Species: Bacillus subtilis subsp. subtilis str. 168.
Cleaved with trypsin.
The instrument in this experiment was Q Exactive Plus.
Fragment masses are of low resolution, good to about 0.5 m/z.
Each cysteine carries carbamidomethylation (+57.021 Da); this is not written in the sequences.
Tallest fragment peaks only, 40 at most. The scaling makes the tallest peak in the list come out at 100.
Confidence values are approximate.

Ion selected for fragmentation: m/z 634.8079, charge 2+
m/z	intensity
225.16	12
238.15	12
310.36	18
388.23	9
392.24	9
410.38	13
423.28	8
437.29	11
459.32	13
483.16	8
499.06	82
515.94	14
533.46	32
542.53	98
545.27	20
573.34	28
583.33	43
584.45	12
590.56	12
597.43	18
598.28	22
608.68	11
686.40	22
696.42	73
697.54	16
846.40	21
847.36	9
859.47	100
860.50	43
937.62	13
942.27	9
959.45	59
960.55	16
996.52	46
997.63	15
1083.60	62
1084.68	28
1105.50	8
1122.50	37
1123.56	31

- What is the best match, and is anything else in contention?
  GQSHYLCLYK (99%)

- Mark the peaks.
  y2 +YK	310.36
y3 +L	423.28
y4 +C	583.33
y5 +L	696.42
y6 +Y	859.47
y7 +H	996.52
y7^2+	499.06
y8 +S	1083.60
y8^2+	542.53
b5	573.34
b6 +L	686.40
b7 +C	846.40
b8 +L	959.45
b9 +Y	1122.50
y8-H2O^2+	533.46
y9-H2O^2+	597.43
b4-H2O	392.24
b9-NH3	1105.50
a5	545.27
y4 isotope	584.45
y5 isotope	697.54
b7 isotope	847.36
y6 isotope	860.50
b8 isotope	960.55
y7 isotope	997.63
y8 isotope	1084.68
b9 isotope	1123.56

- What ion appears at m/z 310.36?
  m/z 310.36 is due to y2, that is, the last 2 residues (YK), charge 1+.